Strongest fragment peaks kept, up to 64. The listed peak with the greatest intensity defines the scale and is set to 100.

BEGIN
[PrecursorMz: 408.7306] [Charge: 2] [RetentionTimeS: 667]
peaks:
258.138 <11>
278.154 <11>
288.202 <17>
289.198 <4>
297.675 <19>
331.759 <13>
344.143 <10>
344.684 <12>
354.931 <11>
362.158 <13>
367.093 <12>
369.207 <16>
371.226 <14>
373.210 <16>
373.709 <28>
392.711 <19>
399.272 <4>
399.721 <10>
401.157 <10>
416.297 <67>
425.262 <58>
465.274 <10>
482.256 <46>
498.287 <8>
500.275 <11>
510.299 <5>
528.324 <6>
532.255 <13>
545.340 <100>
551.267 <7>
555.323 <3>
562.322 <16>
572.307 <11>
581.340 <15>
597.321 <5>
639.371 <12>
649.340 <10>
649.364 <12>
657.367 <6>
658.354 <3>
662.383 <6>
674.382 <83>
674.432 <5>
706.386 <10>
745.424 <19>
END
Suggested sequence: AAEEKLR
Posterior probability: 0.95
Mass error: -4.2 ppm
Backbone bonds with an ion: 5 of 6
Precursor neutral mass: 815.447 Da
Stretches of unproven order: L6-R7
Fragment assignments: [(288.202, "y2"), (416.297, "y3"), (545.340, "y4"), (674.382, "y5"), (745.424, "y6"), (373.210, "y6²⁺"), (399.272, "y3-NH3"), (371.226, "internal-EKL")]

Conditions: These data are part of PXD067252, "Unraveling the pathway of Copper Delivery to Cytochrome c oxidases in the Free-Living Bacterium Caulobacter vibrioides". The sample under study is from Caulobacter vibrioides NA1000. Experimental condition: strain: NA1000; material: whole cells. The digestion used trypsin. Note that the instrument was timsTOF Pro.